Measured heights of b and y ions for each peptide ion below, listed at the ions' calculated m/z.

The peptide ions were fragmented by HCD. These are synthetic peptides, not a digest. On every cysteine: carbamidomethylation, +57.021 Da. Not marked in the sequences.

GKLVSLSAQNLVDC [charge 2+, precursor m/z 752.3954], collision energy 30
179.048; 0.62 y1+ / 186.124; 0.10 b2+ / 294.075; 1.00 y2+ / 299.208; 0.05 b3+ / 393.144; 0.13 y3+ / 398.276; 0.14 b4+ / 485.308; 0.04 b5+ / 499.785; 0.06 b10++ / 506.228; 0.02 y4+ / 556.327; 0.09 b11++ /
598.392; 0.12 b6+ / 620.271; 0.04 y5+ / 685.424; 0.04 b7+ / 748.329; 0.03 y6+ / 756.461; 0.05 b8+ / 819.367; 0.03 y7+ / 884.520; 0.09 b9+ / 998.563; 0.17 b10+ / 1111.647; 0.26 b11+ / 1210.715; 0.29 b12+ /
1325.742; 0.09 b13+

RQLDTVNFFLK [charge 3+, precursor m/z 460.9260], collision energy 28
147.113; 0.15 y1+ / 257.143; 0.02 b4++ / 260.197; 0.15 y2+ / 285.167; 0.18 b2+ / 307.666; 0.06 b5++ / 334.692; 0.08 y5++ / 384.226; 0.02 y6++ / 398.251; 0.15 b3+ / 407.265; 0.22 y3+ / 513.278; 0.52 b4+ /
554.334; 0.21 y4+ / 614.326; 1.00 b5+ / 668.377; 0.98 y5+ / 713.394; 0.13 b6+ / 767.445; 0.13 y6+ / 827.437; 0.08 b7+ / 868.493; 0.07 y7+ / 974.505; 0.02 b8+ / 983.520; 0.01 y8+ / 1121.574; 0.01 b9+

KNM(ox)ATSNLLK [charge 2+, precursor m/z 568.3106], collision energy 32
147.113; 0.79 y1+ / 243.145; 0.16 b2+ / 260.197; 0.59 y2+ / 438.716; 0.24 b8++ / 574.356; 0.17 y5+ / 675.404; 0.23 y6+ / 746.441; 0.51 y7+ / 763.340; 1.00 b7+ / 876.424; 0.74 b8+ / 893.476; 0.24 y8+ /
989.508; 0.27 b9+ / 1007.519; 0.47 y9+

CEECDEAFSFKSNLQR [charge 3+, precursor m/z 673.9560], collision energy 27
175.119; 0.03 y1+ / 290.081; 0.24 b2+ / 419.123; 0.10 b3+ / 446.754; 0.03 y7++ / 490.270; 0.11 y8++ / 530.305; 0.02 y4+ / 563.804; 0.10 y9++ / 599.322; 0.13 y10++ / 617.337; 0.19 y5+ / 663.844; 0.17 y11++ /
721.357; 0.29 y12++ / 745.432; 0.09 y6+ / 801.372; 0.58 y13++ / 865.894; 1.00 y14++ / 892.500; 0.06 y7+ / 930.415; 0.23 y15++ / 979.532; 0.10 y8+ / 1126.600; 0.06 y9+

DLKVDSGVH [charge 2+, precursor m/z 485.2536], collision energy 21
156.077; 0.48 y1+ / 229.118; 0.07 b2+ / 312.167; 0.02 y3+ / 357.213; 0.07 b3+ / 371.198; 0.71 y7++ / 399.199; 0.25 y4+ / 427.740; 1.00 y8++ / 456.282; 0.13 b4+ / 514.226; 0.25 y5+ / 571.309; 0.17 b5+ /
613.294; 0.50 y6+ / 658.341; 0.01 b6+ / 715.362; 0.02 b7+ / 741.389; 0.16 y7+ / 814.430; 0.22 b8+

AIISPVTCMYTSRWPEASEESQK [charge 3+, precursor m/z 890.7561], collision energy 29
147.113; 0.04 y1+ / 185.128; 0.54 b2+ / 275.171; 0.04 y2+ / 298.213; 0.18 b3+ / 362.203; 0.12 y3+ / 385.245; 0.16 b4+ / 491.246; 0.08 y4+ / 502.730; 0.04 y9++ / 620.289; 0.02 y5+ / 707.321; 0.05 y6+ /
717.336; 0.05 y12++ / 767.860; 0.06 y13++ / 849.392; 0.10 y14++ / 882.434; 0.06 b15++ / 914.912; 0.10 y15++ / 994.927; 0.19 y16++ / 1004.453; 0.22 y9+ / 1045.451; 0.60 y17++ / 1094.985; 0.10 y18++ / 1143.512; 1.00 y19++ /
1187.028; 0.82 y20++ / 1190.532; 0.06 y10+ / 1243.570; 0.37 y21++ / 1346.634; 0.02 y11+ / 1534.713; 0.02 y13+

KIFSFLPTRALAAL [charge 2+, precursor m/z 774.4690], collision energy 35
132.102; 0.05 y1+ / 203.139; 0.05 y2+ / 242.186; 0.14 b2+ / 389.255; 0.09 b3+ / 476.287; 0.03 b4+ / 581.343; 0.03 b10++ / 614.398; 0.02 y6+ / 623.355; 0.06 b5+ / 637.885; 0.06 b11++ / 673.403; 0.09 b12++ /
708.922; 0.05 b13++ / 715.446; 0.03 y7+ / 736.439; 0.10 b6+ / 812.499; 1.00 y8+ / 925.583; 0.33 y9+ / 1072.651; 0.24 y10+ / 1159.683; 0.42 y11+ / 1274.762; 0.01 b11+ / 1306.752; 0.62 y12+ / 1345.799; 0.02 b12+ /
1419.836; 0.10 y13+

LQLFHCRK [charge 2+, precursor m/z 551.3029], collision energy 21
147.113; 0.05 y1+ / 242.150; 0.90 b2+ / 355.234; 0.34 b3+ / 430.732; 0.62 y6++ / 463.245; 0.21 y3+ / 478.250; 0.15 b7++ / 494.761; 0.31 y7++ / 502.302; 0.09 b4+ / 600.303; 0.53 y4+ / 639.361; 0.09 b5+ /
747.372; 0.67 y5+ / 860.456; 1.00 y6+

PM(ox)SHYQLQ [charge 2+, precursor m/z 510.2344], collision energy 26
147.076; 0.76 y1+ / 245.095; 0.07 b2+ / 260.160; 0.46 y2+ / 380.658; 1.00 b6++ / 388.219; 0.06 y3+ / 437.200; 0.44 b7++ / 469.186; 0.15 b4+ / 551.282; 0.05 y4+ / 632.250; 0.20 b5+ / 760.308; 0.63 b6+ /
775.373; 0.06 y6+ / 873.392; 0.55 b7+ / 922.409; 0.07 y7+

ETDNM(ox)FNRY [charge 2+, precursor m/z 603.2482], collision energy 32
182.081; 0.44 y1+ / 231.098; 0.08 b2+ / 338.182; 0.34 y2+ / 346.124; 0.01 b3+ / 373.668; 0.04 y5++ / 430.690; 0.03 y6++ / 452.225; 0.67 y3+ / 460.167; 0.03 b4+ / 538.727; 0.02 y8++ / 599.294; 1.00 y4+ /
607.203; 0.02 b5+ / 746.329; 0.33 y5+ / 860.372; 0.24 y6+ / 975.399; 0.32 y7+ / 1024.415; 0.01 b8+ / 1076.447; 0.04 y8+